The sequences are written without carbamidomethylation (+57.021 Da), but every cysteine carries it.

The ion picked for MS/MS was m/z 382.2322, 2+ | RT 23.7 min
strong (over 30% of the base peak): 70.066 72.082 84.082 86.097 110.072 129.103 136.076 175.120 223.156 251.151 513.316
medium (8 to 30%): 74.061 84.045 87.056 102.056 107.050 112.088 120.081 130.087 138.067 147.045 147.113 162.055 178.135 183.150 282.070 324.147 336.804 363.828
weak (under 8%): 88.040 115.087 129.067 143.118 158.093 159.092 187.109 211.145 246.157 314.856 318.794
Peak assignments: 70.066 [imm P], 86.097 [imm L/I], 110.072 [imm H], 112.088 [imm R-NH3], 129.067 [internal AG], 158.093 [y1-NH3], 175.120 [y1], 183.150 [internal IP-CO], 211.145 [internal IP], 223.156 [a2], 251.151 [b2], 513.316 [y5]
Plausible peptides:
* HIPIAGR, 60%

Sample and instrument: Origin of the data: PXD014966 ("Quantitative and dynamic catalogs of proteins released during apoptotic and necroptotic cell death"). Biological source: Homo sapiens. Conditions of this sample: time: 7 h; method: label-free. Enzymatic digestion was performed using trypsin. Fragmentation = HCD.